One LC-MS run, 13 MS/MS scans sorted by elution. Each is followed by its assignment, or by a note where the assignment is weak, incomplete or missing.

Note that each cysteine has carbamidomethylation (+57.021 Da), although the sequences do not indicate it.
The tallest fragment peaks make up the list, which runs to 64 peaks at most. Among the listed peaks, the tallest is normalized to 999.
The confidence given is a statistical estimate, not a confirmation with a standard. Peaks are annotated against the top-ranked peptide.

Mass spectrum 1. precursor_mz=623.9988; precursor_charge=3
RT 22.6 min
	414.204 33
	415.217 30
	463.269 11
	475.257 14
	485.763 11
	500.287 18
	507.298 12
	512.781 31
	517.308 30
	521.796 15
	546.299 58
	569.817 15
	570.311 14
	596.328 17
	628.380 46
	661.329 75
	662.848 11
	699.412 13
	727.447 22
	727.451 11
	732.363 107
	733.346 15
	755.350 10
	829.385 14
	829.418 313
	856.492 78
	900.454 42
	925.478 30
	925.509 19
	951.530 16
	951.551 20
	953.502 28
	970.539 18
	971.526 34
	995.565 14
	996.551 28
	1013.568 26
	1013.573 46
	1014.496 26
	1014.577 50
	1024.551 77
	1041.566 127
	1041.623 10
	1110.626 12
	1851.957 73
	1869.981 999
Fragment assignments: no ion series assigned
Top candidate: no confident match

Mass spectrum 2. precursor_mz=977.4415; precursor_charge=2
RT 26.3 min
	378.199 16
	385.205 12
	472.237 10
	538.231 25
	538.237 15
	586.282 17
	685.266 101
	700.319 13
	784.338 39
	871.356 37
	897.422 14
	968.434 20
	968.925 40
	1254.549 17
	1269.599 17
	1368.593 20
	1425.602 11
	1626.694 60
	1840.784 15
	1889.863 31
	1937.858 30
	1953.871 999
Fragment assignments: 378.199 y4, 385.205 b4, 472.237 b5, 538.231 y5, 586.282 b7, 685.266 y6, 700.319 b9, 784.338 y7, 871.356 y19(2+), 897.422 y8, 968.434 parent-H2O(2+), 968.925 parent-NH3(2+), 1254.549 y12, 1269.599 b15, 1368.593 y14, 1425.602 y15, 1626.694 y18, 1840.784 y20, 1953.871 parent
Top candidate: IVDGSGGGGGGNQ[+0.9840]LVM[+15.9949]CGSSK
Match confidence: 55%
Lower-ranked matches: IVDGSGGGGGGN[+0.9840]QLVM[+15.9949]CGSSK - 40%
Source protein: Fibrobacter succinogenes major paralogous domain-containing protein (D1632_03365, A0A3M7LE72)

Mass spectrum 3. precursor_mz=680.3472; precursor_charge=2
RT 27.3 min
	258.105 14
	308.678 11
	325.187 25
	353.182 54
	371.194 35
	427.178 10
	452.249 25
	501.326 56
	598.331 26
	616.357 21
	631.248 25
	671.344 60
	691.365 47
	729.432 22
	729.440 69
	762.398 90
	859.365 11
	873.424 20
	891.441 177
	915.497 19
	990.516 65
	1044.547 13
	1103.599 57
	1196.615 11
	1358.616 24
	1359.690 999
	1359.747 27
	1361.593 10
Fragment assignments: 427.178 b4-H2O, 501.326 y4, 616.357 y5, 631.248 b6, 671.344 parent-H2O(2+), 729.440 y6, 859.365 b8, 915.497 y8, 1044.547 y9, 1359.690 parent
Top candidate: Q[+0.9840]SVEADIN[+0.9840]GLRR
Match confidence: 80%

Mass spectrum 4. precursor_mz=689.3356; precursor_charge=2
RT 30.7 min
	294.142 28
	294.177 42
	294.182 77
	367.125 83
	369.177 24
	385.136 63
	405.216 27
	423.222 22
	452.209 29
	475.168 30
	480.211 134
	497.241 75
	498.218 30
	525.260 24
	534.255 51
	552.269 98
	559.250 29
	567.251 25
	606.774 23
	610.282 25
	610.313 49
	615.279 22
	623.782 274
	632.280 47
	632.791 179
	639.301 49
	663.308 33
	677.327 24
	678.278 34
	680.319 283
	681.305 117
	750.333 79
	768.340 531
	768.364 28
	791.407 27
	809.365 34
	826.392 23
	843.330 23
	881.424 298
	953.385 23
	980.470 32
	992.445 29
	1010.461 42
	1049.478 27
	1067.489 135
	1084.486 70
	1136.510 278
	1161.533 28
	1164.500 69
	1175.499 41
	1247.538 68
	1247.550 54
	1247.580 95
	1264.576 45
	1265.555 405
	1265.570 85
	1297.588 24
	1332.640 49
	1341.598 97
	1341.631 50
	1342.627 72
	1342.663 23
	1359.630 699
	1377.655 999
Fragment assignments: 294.142 b3-NH3, 294.182 y2, 369.177 internal S[-18.0106]GEI, 405.216 y3-H2O, 423.222 y3, 475.168 internal SEEE, 480.211 b5-NH3, 497.241 b5, 534.255 y9(2+), 552.269 y4, 610.313 b6, 623.782 y11-H2O(2+), 632.791 y11(2+), 663.308 y5-H2O, 680.319 parent-H2O(2+), 681.305 y5, 750.333 y6-H2O, 768.340 y6, 809.365 b8-NH3, 826.392 b8, 881.424 y7, 992.445 y8-H2O, 1010.461 y8, 1049.478 y9-H2O, 1067.489 y9, 1084.486 b10, 1136.510 y10, 1247.538 y11-NH3, 1264.576 y11, 1377.655 parent
Top candidate: IQS[-18.0106]GEISEEEFK
Match confidence: 85%
Elemental formula: C60H92N14O23; Backbone bonds with an ion: 10 of 11

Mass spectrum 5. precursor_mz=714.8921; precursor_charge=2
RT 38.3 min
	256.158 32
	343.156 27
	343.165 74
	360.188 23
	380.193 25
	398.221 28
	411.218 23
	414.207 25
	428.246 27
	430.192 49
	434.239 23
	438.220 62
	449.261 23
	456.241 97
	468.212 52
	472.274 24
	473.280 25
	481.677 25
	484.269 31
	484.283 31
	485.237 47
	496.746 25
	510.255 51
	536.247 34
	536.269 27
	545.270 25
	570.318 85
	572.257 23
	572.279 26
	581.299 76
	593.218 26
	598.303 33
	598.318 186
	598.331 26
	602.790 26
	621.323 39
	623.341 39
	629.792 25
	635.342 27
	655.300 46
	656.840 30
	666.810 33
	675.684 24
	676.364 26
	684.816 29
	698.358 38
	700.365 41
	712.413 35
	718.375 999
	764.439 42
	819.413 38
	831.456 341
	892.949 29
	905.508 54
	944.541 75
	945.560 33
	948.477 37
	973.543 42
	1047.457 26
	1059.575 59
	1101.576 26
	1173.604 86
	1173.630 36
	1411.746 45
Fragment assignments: 430.192 internal PSSTG, 468.212 b5-NH3, 485.237 b5, 581.299 b6-NH3, 598.318 b6, 621.323 y7, 635.342 y13-NH3(2+), 700.365 y8-H2O, 718.375 y8, 831.456 y9, 944.541 y10, 1059.575 y11, 1173.604 y12
Top candidate: AALNN[+0.9840]IIPSSTGAAK
Match confidence: 85%
Lower-ranked matches: AALN[+0.9840]NIIPSSTGAAK - 5%
Elemental formula: C61H105N17O22; Backbone bonds with an ion: 6 of 14; Source protein: Glyceraldehyde-3-phosphate dehydrogenase (gap, A0A3M7L5I1)

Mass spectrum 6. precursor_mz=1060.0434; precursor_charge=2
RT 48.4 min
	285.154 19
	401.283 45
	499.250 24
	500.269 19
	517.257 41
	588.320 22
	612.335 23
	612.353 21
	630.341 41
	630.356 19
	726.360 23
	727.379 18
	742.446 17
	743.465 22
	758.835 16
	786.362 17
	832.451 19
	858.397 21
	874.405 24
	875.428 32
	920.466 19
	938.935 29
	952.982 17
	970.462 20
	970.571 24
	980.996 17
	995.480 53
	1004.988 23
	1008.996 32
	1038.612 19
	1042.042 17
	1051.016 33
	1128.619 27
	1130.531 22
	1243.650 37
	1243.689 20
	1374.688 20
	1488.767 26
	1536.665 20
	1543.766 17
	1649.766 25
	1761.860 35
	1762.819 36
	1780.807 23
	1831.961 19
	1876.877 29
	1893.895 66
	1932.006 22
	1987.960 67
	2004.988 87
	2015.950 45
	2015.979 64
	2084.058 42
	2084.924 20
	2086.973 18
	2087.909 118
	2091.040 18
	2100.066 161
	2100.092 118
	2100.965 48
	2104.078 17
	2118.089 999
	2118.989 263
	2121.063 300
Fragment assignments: 401.283 y3, 499.250 b6-H2O, 517.257 b6, 612.335 b7-H2O, 630.341 b7, 726.360 b8-H2O, 742.446 y6, 858.397 b9-NH3, 875.428 b9, 970.571 y8, 1051.016 parent-NH3(2+), 1128.619 y10, 1130.531 b12-H2O, 1243.650 y11, 1374.688 y12, 1488.767 y13, 1932.006 y18
Top candidate: VSTGATLNMN[+0.9840]GTLDNQVIIR selected as M+1
Match confidence: 80%
Lower-ranked matches: VSTGATLN[+0.9840]MN[+0.9840]GTLDNQVIIR - 10%
Source protein: Right-handed parallel beta-helix repeat-containing protein (D1632_18045, A0A3M7L648)

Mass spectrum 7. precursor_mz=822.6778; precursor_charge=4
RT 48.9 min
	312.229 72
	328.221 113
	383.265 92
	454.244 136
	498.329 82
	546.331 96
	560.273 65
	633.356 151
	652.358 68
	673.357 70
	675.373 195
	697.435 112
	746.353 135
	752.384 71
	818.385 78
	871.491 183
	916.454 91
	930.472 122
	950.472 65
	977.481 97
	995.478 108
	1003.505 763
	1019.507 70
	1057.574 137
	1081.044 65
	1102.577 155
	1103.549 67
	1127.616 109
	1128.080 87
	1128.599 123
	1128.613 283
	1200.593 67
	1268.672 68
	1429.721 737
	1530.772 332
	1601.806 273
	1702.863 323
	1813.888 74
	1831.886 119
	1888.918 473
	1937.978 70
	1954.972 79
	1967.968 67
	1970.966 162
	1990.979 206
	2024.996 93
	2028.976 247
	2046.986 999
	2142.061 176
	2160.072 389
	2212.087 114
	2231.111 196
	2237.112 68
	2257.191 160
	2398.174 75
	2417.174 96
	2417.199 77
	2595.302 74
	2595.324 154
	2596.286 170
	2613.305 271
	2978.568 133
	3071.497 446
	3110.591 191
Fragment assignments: 312.229 b3, 383.265 b4, 454.244 internal PVWA, 546.331 b5, 633.356 y5, 675.373 b6, 871.491 b8, 916.454 y16(2+), 995.478 y18(2+), 1057.574 b9, 1128.613 b10, 1200.593 y22-NH3(2+), 1429.721 y12, 1530.772 y13, 1601.806 y14, 1702.863 y15, 1813.888 y16-H2O, 1831.886 y16, 1888.918 y17, 2028.976 y19-H2O, 2046.986 y19, 2142.061 y20-H2O, 2160.072 y20, 2231.111 y21, 2417.174 y22, 2595.302 y24-H2O, 2596.286 y24-NH3, 2613.305 y24, 3071.497 y28-H2O
Top candidate: VVIAYEPVWAIGTGETATPEQAQ[+0.9840]EIHAHIR
Match confidence: 50%
Lower-ranked matches: VVIAYEPVWAIGTGETATPEQ[+0.9840]AQEIHAHIR - 45%
Source protein: Triosephosphate isomerase (tpiA, A0A3M7L7U7)

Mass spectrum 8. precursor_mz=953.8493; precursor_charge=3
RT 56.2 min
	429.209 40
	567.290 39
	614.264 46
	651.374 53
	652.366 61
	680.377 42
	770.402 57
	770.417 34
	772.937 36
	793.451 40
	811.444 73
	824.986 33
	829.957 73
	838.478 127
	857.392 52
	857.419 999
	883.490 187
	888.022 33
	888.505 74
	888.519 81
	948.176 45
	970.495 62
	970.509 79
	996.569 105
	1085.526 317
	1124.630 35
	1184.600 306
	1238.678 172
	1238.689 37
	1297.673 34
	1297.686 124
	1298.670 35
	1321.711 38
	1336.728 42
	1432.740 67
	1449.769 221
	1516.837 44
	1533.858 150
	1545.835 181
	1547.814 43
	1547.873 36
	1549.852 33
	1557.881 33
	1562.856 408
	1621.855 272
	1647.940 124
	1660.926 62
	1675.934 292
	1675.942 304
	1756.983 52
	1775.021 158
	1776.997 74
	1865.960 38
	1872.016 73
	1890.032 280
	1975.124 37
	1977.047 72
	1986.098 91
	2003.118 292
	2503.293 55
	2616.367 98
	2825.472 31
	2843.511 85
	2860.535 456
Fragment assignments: 429.209 y7(2+), 614.264 internal PCNEL, 652.366 internal PNLLVD, 770.402 b7, 772.937 b14-H2O(2+), 811.444 y14(2+), 829.957 b15-NH3(2+), 838.478 b15(2+), 857.419 y7, 883.490 b8, 888.022 b16(2+), 948.176 parent-NH3(3+), 970.509 y8, 996.569 b9, 1085.526 y9, 1124.630 b10, 1184.600 y10, 1238.678 b11, 1297.686 y11, 1432.740 b13-NH3, 1449.769 b13, 1545.835 b14-NH3, 1562.856 b14, 1621.855 y14, 1647.940 a15, 1675.934 b15, 1756.983 b16-H2O, 1775.021 b16, 1872.016 b17-H2O, 1890.032 b17, 1975.124 a18, 1977.047 y17, 1986.098 b18-NH3, 2003.118 b18, 2503.293 b22, 2616.367 b23
Top candidate: IKNLN[+0.9840]DALIQNPNLLVDIPCNELPK
Match confidence: 50%
Lower-ranked matches: IKN[+0.9840]LNDALIQNPNLLVDIPCNELPK - 40%
Source protein: Uncharacterized protein (D1632_12735, A0A3M7L8Y0)

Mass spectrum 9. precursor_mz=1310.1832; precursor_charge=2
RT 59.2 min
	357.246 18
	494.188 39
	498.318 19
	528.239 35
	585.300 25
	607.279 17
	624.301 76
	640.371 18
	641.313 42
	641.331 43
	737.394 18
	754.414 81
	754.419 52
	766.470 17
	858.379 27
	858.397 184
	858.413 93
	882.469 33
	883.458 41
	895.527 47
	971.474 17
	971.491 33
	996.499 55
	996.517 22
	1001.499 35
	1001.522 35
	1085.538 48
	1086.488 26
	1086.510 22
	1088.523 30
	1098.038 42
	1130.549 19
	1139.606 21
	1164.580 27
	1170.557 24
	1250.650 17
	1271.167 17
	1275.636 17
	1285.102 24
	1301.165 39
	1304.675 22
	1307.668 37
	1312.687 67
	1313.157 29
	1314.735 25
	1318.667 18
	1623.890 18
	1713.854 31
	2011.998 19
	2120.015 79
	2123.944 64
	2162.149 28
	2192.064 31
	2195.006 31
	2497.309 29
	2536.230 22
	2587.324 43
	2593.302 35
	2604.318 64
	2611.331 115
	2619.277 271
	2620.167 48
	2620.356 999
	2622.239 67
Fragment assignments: 357.246 y3, 528.239 b5, 624.301 b6-NH3, 641.331 b6, 737.394 b7-NH3, 754.414 b7, 858.397 y7, 882.469 b8, 971.491 y8, 996.517 b9, 1086.510 y9, 1301.165 parent-NH3(2+), 2162.149 y19
Top candidate: NLNDALIQNPNLLVDIPCN[+0.9840]ELPK selected as M+1
Match confidence: 85%
Elemental formula: C114H188N30O38S; Backbone bonds with an ion: 10 of 22; Source protein: Uncharacterized protein (D1632_12735, A0A3M7L8Y0)

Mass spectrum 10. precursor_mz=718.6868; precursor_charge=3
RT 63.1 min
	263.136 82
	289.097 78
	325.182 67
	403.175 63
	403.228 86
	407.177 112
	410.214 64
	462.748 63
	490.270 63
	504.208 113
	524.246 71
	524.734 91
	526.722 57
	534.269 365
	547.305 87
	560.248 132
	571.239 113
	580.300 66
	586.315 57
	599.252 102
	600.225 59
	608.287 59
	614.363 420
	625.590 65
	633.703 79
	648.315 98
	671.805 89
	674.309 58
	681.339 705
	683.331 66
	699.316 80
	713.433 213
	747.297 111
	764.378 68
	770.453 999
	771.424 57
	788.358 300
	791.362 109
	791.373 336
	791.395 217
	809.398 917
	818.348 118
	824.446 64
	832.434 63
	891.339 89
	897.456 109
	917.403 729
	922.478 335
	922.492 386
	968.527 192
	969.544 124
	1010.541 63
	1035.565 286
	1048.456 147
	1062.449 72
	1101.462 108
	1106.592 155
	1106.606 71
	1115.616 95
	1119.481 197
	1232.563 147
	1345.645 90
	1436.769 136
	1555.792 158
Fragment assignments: 403.228 y4, 407.177 internal QFM, 534.269 y5, 599.252 b6-NH3, 681.339 y6, 699.316 b7-H2O, 788.358 b8, 809.398 y7, 917.403 b9, 922.478 y8, 1035.565 y9, 1048.456 b10, 1101.462 b11-H2O, 1106.606 y10, 1119.481 b11, 1232.563 b12, 1345.645 b13
Top candidate: VAMQDATAQ[+0.9840]MALLQFMQAGK
Match confidence: 90%
Elemental formula: C92H152N24O29S3; Backbone bonds with an ion: 9 of 19

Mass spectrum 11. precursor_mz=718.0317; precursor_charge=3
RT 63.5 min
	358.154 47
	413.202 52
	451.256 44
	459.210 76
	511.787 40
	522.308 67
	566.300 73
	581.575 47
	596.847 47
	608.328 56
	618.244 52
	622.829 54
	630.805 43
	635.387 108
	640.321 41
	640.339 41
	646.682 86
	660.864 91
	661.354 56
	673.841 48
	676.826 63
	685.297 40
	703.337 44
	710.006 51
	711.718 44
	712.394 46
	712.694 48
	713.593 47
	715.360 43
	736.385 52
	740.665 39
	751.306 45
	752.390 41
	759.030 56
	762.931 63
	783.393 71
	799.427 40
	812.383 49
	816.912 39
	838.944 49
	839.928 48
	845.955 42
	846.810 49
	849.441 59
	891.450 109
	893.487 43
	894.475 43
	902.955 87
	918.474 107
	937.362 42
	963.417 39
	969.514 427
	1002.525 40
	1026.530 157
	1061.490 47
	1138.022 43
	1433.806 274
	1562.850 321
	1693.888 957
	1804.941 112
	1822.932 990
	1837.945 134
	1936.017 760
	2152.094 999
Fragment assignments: 459.210 b4, 522.308 y4, 635.387 y5, 660.864 y11(2+), 1433.806 y12, 1562.850 y13, 1693.888 y14, 1822.932 y15, 1936.017 y16, 2152.094 parent
Top candidate: TDLEMQ[+0.9840]IEGLKEELAYLR
Match confidence: 95%
Elemental formula: C94H154N22O33S; Backbone bonds with an ion: 8 of 17; Source protein: Keratin, type I cytoskeletal 16 (KRT16, P08779)

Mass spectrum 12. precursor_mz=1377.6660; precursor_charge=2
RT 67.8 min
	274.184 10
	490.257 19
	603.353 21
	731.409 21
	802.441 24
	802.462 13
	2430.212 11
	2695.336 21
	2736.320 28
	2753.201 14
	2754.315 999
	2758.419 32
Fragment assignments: 274.184 y2, 490.257 y4, 603.353 y5, 731.409 y6, 802.441 y7, 2430.212 y21
Top candidate: YCGQLQM[+15.9949]IQEQISNLEAQITDVR selected as M+1
Match confidence: 55%
Lower-ranked matches: YCGQLQ[+0.9840]M[+15.9949]IQEQISNLEAQITDVR - 5%; YCGQLQM[+15.9949]IQ[+0.9840]EQISNLEAQITDVR - 5%; YCGQ[+0.9840]LQM[+15.9949]IQEQISNLEAQITDVR - 5%

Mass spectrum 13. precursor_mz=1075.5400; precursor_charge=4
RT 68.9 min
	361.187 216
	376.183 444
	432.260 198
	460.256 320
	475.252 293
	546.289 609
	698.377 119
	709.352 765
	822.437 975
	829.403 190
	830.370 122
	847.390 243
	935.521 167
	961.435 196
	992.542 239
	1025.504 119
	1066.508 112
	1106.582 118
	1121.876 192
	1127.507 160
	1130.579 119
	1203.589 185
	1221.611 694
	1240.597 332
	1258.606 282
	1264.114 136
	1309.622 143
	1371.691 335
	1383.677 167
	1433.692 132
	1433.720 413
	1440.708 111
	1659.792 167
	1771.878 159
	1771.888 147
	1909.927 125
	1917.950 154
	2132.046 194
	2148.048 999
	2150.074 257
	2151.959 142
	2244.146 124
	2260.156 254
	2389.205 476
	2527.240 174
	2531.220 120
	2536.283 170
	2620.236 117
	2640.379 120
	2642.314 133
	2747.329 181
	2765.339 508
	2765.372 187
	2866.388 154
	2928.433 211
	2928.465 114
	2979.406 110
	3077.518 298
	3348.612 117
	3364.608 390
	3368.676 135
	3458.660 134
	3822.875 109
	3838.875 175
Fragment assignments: 361.187 b3, 376.183 y4, 432.260 a4, 460.256 b4, 475.252 y5, 546.289 y6, 709.352 y7, 822.437 y8, 830.370 b8-NH3, 847.390 b8, 935.521 y9, 961.435 b9, 992.542 y10, 1106.582 y11, 1127.507 b11-H2O, 1130.579 b21(2+), 1221.611 y12, 1240.597 b12-H2O, 1258.606 b12, 1371.691 b13, 1440.708 b14-H2O, 1771.888 b17, 1909.927 y18, 2260.156 b21, 2389.205 b22, 2527.240 y23, 2536.283 b23, 2747.329 b25-H2O, 2765.339 b25, 3077.518 b28, 3458.660 b32-H2O, 3838.875 y36
Top candidate: VFNVSDNANPSLISEAIFNKVEFNDVNVDNGILYAVGGDK selected as M+1
Match confidence: 85%
Elemental formula: C191H293N49O64; Backbone bonds with an ion: 20 of 39

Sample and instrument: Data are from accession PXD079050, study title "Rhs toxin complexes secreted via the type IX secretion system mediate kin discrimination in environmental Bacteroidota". Origin (species): Chryseobacterium nematophagum. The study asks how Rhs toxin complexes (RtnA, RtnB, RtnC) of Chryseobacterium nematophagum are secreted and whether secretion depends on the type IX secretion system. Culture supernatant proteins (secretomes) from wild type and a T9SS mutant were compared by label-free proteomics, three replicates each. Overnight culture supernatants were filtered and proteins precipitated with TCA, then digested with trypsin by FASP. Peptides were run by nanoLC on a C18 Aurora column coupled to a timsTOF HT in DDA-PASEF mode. Conditions of this sample: material: culture supernatant (secreted proteins); genotype: wild type; time: overnight culture; extract: TCA precipitation. Digested with trypsin. Run on timsTOF HT.